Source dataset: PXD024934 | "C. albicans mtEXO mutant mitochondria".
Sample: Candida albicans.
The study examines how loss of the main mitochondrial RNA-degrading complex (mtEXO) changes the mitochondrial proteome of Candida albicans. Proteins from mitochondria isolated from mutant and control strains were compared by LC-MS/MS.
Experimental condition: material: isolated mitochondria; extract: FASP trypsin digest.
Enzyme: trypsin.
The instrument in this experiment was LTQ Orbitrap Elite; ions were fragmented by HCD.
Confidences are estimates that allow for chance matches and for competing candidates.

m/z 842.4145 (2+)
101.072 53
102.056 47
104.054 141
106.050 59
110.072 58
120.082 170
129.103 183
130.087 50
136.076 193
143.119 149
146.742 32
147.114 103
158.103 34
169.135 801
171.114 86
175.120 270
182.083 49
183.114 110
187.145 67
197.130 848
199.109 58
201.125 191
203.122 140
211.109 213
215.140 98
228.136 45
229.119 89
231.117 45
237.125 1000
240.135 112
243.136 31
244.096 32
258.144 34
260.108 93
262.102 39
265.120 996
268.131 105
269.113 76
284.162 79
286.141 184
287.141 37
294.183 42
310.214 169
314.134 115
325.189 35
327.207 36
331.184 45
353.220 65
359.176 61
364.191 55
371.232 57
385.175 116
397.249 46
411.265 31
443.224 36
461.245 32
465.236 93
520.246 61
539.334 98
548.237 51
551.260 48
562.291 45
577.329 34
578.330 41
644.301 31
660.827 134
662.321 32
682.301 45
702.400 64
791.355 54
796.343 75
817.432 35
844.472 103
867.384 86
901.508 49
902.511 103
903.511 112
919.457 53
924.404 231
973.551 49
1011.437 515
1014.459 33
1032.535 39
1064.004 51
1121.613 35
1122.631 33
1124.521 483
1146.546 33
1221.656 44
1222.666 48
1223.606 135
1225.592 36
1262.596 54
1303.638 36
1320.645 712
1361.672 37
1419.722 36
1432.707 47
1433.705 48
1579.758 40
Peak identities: [(175.120, "y1+ +R"), (551.260, "y4+ +NFD"), (682.301, "y5+ +M"), (796.343, "y6+ +N"), (867.384, "y7+ +A"), (924.404, "y8+ +G"), (1011.437, "y9+ +S"), (1124.521, "y10+ +L"), (1320.645, "y12+ +PV"), (660.827, "y12++"), (1419.722, "y13+ +V"), (265.120, "b2+ +TY"), (364.191, "b3+ +V"), (461.245, "b4+ +P"), (237.125, "a2+"), (169.135, "VP-CO internal"), (183.114, "LS-H2O internal"), (197.130, "VP internal"), (201.125, "LS internal"), (240.135, "LSG-H2O internal"), (258.144, "LSG internal"), (310.214, "PVL internal"), (397.249, "PVLS internal"), (104.054, "M immonium"), (120.082, "F immonium"), (136.076, "Y immonium")]
Best candidate: TYVPVLSGANMNFDR 0.99
Theoretical neutral mass: 1682.8086 Da
Share of listed intensity explained: 61%
Protein match: Threonine dehydratase (ILV1, Q59P56)
Taxon: Candida albicans
Observed mass: 1682.814 Da